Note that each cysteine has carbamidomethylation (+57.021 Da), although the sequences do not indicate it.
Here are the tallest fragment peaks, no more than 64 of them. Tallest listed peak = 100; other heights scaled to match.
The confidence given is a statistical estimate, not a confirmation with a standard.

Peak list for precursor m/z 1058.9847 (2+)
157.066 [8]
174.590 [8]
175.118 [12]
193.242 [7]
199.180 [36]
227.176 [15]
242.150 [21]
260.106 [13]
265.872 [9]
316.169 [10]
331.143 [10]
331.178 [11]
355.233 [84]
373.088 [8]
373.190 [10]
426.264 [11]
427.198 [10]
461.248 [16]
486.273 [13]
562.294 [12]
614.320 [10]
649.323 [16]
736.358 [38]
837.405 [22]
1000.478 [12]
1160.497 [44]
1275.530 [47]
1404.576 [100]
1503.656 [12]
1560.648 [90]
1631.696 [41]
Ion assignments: 175.118 is y1+, 199.180 is a2+, 227.176 is b2+, 242.150 is int. LQ, 260.106 is int. QM, 331.143 is int. QMA, 355.233 is b3+, 373.190 is int. LQM, 461.248 is y4+, 486.273 is b4+, 562.294 is y5+, 649.323 is y6+, 736.358 is y7+, 837.405 is y8+, 1000.478 is y9+, 1160.497 is y10+, 1275.530 is y11+, 1404.576 is y12+, 1503.656 is y13+, 1560.648 is y14+, 1631.696 is y15+
Putative IDs:
* LLQMAGVEDCYTSSTGQTR	0.99
Modifications: only the fixed ones | Elemental formula: C86H141N25O33S2 | Mass error: -0.8 ppm | Matched intensity: 88% | Bond coverage: 15 of 18 | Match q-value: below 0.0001 | Protein: Small ribosomal subunit protein uS5 (TRIADDRAFT_37229, B3RPU7) | Protein positions: 202-220 | Neutral mass: 2115.955 Da | Order not fixed by the main ion series: G16-T18

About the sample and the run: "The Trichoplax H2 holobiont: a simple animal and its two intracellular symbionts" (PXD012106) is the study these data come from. Material from Trichoplax sp. H2 was analysed. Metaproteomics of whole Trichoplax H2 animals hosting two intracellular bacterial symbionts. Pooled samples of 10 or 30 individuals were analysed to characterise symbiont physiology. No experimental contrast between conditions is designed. Conditions of this sample: material: whole animals. Protease for the digest: trypsin. Setup: Q Exactive, HCD.